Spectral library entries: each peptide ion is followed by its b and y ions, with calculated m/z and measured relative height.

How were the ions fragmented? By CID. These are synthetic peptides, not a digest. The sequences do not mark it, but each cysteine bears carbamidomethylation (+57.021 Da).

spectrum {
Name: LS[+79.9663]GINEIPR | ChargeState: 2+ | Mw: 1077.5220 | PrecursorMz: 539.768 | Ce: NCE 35
175.119 7 "y1";
272.172 100 "y2";
281.090 7 "b2";
338.111 2 "b3";
371.216 2 "y6^2";
385.256 41 "y3";
399.727 3 "y7^2";
451.195 24 "b4";
483.226 21 "y8^2";
514.298 15 "y4";
565.238 5 "b5";
628.341 59 "y5";
694.281 10 "b6";
741.425 3 "y6";
798.447 20 "y7";
807.365 17 "b7";
965.445 3 "y8"
}

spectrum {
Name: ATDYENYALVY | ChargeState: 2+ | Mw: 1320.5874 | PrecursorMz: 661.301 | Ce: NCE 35
281.150 18 "y2";
288.119 3 "b3";
394.234 7 "y3";
451.182 7 "b4";
465.271 10 "y4";
580.225 25 "b5";
628.334 12 "y5";
694.268 10 "b6";
742.377 7 "y6";
857.331 17 "b7";
871.420 5 "y7";
928.368 13 "b8";
1041.452 60 "b9";
1140.521 100 "b10"
}

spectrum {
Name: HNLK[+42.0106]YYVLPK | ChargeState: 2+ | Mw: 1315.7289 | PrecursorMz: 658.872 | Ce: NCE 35
244.166 35 "y2";
252.109 13 "b2";
357.250 11 "y3";
365.193 3 "b3";
431.216 3 "b6^2";
456.318 3 "y4";
476.779 1 "y7^2";
480.751 3 "b7^2";
533.321 1 "y8^2";
535.299 9 "b4";
585.819 1 "b9^2";
590.342 7 "y9^2";
619.381 8 "y5";
698.362 9 "b5";
782.445 16 "y6";
861.425 10 "b6";
952.550 21 "y7";
960.494 35 "b7";
1065.634 37 "y8";
1073.578 100 "b8";
1179.677 25 "y9"
}

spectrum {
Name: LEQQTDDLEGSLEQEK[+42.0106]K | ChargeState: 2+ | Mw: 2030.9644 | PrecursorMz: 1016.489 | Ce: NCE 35
317.218 8 "y2";
371.193 4 "b3";
446.261 9 "y3";
499.251 6 "b4";
545.275 2 "y9^2";
574.320 18 "y4";
600.299 7 "b5";
703.362 29 "y5";
715.326 10 "b6";
816.446 27 "y6";
830.353 14 "b7";
831.397 3 "y14^2";
895.426 19 "y15^2";
903.478 20 "y7";
943.437 23 "b8";
959.947 10 "y16^2";
960.500 100 "y8";
1072.479 32 "b9";
1089.542 54 "y9";
1129.501 7 "b10";
1202.626 17 "y10";
1216.533 6 "b11";
1317.653 25 "y11";
1329.617 5 "b12";
1432.680 23 "y12";
1458.659 18 "b13";
1533.728 18 "y13";
1586.718 7 "b14";
1661.786 5 "y14";
1715.761 4 "b15";
1885.866 4 "b16"
}

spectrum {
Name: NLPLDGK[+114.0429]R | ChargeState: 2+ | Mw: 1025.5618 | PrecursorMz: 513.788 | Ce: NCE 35
228.134 8 "b2";
325.187 2 "b3";
400.225 100 "y6^2";
438.271 1 "b4";
456.767 6 "y7^2";
474.278 8 "y3";
553.298 3 "b5";
589.305 4 "y4";
702.389 2 "y5";
799.442 54 "y6"
}

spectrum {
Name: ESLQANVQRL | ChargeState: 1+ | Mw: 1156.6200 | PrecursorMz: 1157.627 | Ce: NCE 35
416.262 2 "y3";
515.330 4 "y4";
529.262 1 "b5";
629.373 4 "y5";
643.305 2 "b6";
700.410 6 "y6";
742.373 4 "b7";
828.469 5 "y7";
870.432 1 "b8";
941.553 6 "y8";
1026.533 63 "b9";
1028.585 100 "y9"
}

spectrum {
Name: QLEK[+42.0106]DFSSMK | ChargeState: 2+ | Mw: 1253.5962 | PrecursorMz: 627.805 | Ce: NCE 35
242.150 11 "b2";
278.153 13 "y2";
300.147 15 "y5^2";
328.666 3 "b5^2";
357.660 4 "y6^2";
365.185 35 "y3";
371.193 13 "b3";
402.200 2 "b6^2";
442.713 21 "y7^2";
452.217 57 "y4";
489.232 5 "b8^2";
507.234 32 "y8^2";
541.298 4 "b4";
554.753 9 "b9^2";
563.776 28 "y9^2";
599.286 79 "y5";
656.325 10 "b5";
714.313 100 "y6";
803.393 4 "b6";
884.418 34 "y7";
890.425 5 "b7";
977.457 6 "b8";
1013.461 28 "y8";
1108.498 14 "b9";
1126.545 4 "y9"
}

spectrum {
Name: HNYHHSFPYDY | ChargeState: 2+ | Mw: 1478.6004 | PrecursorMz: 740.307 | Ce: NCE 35
252.109 5 "b2";
297.108 2 "y2";
345.149 1 "b5^2";
388.665 1 "b6^2";
415.172 3 "b3";
460.171 6 "y3";
462.199 3 "b7^2";
510.725 8 "b8^2";
552.231 11 "b4";
557.224 61 "y4";
592.257 18 "b9^2";
649.771 100 "b10^2";
671.778 7 "y10^2";
689.290 17 "b5";
704.293 17 "y5";
776.322 10 "b6";
791.325 2 "y6";
923.391 60 "b7";
928.384 11 "y7";
1020.443 2 "b8";
1065.443 4 "y8";
1183.507 1 "b9";
1228.506 7 "y9";
1342.549 4 "y10"
}

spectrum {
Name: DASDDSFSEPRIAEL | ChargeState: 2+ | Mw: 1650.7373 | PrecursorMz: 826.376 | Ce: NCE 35
261.145 1 "y2";
389.130 2 "b4";
445.266 1 "y4";
504.157 6 "b5";
591.189 6 "b6";
604.247 5 "b11^2";
660.789 4 "b12^2";
689.828 2 "y12^2";
696.307 4 "b13^2";
698.420 100 "y6";
733.344 3 "y13^2";
738.258 17 "b7";
760.829 45 "b14^2";
768.862 4 "y14^2";
914.494 20 "y8";
954.332 28 "b9";
1051.385 2 "b10";
1061.563 7 "y9";
1148.595 5 "y10";
1207.486 1 "b11";
1263.622 3 "y11";
1378.649 1 "y12";
1391.607 6 "b13"
}

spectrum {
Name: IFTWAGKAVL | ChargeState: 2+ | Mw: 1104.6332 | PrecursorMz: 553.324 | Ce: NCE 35
231.170 5 "y2";
261.160 12 "b2";
279.684 1 "y6^2";
302.207 2 "y3";
362.207 9 "b3";
423.248 9 "y8^2";
430.302 2 "y4";
438.242 14 "b8^2";
487.324 100 "y5";
496.782 4 "y9^2";
558.361 4 "y6";
619.324 13 "b5";
676.345 2 "b6";
744.440 12 "y7";
804.440 5 "b7";
845.488 31 "y8";
875.477 41 "b8";
974.546 73 "b9";
992.556 2 "y9"
}